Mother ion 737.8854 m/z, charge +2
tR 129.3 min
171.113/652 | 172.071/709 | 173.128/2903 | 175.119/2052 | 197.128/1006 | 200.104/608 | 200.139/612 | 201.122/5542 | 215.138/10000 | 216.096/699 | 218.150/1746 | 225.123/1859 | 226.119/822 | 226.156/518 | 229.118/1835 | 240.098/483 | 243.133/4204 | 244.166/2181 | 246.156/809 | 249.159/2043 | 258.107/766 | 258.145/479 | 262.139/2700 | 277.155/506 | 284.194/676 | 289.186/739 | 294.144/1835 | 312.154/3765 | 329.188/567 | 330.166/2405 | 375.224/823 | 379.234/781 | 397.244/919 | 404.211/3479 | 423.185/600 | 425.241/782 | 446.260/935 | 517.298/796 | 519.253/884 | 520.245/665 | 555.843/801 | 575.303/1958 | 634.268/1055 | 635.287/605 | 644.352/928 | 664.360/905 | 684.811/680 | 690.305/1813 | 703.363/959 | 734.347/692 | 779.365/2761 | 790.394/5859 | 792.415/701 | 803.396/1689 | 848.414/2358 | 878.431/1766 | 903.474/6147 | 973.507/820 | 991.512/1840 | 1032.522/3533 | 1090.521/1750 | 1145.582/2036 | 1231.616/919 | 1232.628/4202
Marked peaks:
- internal LS-CO, 173.128
- internal LS, 201.122
- a(2), 215.138
- internal SQ, 216.096
- b(2)-H2O, 225.123
- internal LD, 229.118
- internal QE-H2O, 240.098
- b(2), 243.133
- internal QE, 258.107
- y(2), 262.139
- b(3)-H2O, 312.154
- b(3), 330.166
- y(3), 375.224
- b(4)-H2O, 425.241
- y(4), 446.260
- y(5), 575.303
- y(12)-H2O++, 664.360
- y(6), 703.363
- y(7), 790.394
- y(8), 903.474
- y(9), 1032.522
- y(11), 1232.628
Call: ELSLELSQEALDK
Reliability: almost certain, 99%
Modifications: none
Error: -0.0 ppm
Matched intensity: 56%
Bonds covered: 10 of 12
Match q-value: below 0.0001
Source protein: Chaperone protein ClpB (clpB, Q9HVN5)
Protein positions: 788-800
Taxon: Pseudomonas aeruginosa
Observed mass: 1473.756 Da
Residues the ladder does not order: E1-L2, D12-K13

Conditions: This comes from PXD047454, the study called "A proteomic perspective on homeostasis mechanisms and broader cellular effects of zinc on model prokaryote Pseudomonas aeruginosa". The sample was obtained from Pseudomonas aeruginosa PAO1. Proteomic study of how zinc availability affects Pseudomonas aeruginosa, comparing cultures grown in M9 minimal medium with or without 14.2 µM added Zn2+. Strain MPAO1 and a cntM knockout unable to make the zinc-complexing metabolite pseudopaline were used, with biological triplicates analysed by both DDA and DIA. The sample: material: cells; medium: M9 minimal medium; time: 16 h (mid-log phase). Digestion of the proteins employed trypsin. Mass spectrometer: Q Exactive.